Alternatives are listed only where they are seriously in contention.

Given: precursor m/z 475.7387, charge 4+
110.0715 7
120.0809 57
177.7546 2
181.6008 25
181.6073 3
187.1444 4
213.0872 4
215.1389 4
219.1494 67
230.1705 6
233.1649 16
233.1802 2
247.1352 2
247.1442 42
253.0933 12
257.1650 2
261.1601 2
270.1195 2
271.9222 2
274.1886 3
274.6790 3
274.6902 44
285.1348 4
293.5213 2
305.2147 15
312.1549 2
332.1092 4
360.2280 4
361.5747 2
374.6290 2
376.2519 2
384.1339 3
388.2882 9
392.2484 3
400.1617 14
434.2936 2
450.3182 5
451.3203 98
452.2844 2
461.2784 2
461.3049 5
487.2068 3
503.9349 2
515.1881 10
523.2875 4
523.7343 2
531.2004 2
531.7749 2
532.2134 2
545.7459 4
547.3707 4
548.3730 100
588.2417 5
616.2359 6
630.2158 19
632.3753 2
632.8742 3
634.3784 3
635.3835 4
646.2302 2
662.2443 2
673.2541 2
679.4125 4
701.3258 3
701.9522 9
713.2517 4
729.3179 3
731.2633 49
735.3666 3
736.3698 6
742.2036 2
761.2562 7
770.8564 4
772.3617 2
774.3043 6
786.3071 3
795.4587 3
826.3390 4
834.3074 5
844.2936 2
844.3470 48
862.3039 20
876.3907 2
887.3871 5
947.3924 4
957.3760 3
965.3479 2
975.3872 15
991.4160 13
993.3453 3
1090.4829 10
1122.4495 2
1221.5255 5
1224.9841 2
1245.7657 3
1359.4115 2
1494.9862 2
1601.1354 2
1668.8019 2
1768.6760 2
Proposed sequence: VFITDDFHDMMPK[+304.2071]
Match confidence: 0.99
Other possibilities: -
PTMs: a TMTpro tag on K13 | Source protein: Endoplasmin (Hsp90b1, P08113) | Species: Mus musculus | Neutral mass: 1898.926 Da | Order not shown by the fragments: V1-F2, D5-F7, H8-D9
Assigned peaks: 548.3730 (y2); 451.3203 (y1); 219.1494 (a2); 120.0809 (imm(F)); 274.6902 (y2++); 247.1442 (b2); 233.1649 (internal-FI-CO); 305.2147 (intact tag); 400.1617 (internal-DFH); 253.0933 (internal-HD); 1090.4829 (b9); 515.1881 (internal-DDFH); 110.0715 (imm(H)); 1221.5255 (b10); 332.1092 (internal-TDD); 679.4125 (y3); 285.1348 (internal-FH); 187.1444 (internal-IT-CO); 770.8564 (y10++); 545.7459 (b9++); 215.1389 (internal-IT); 360.2280 (b3); 384.1339 (internal-HDM); 531.7749 (y6++); 531.2004 (internal-FHDM); 461.2784 (b4); 261.1601 (internal-FI); 434.2936 (y1-NH3)

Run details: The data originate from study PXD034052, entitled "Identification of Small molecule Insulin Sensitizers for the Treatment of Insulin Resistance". Species of origin: Mus musculus. Proteolysis: trypsin. Instrument: Orbitrap Eclipse (fragmentation by HCD).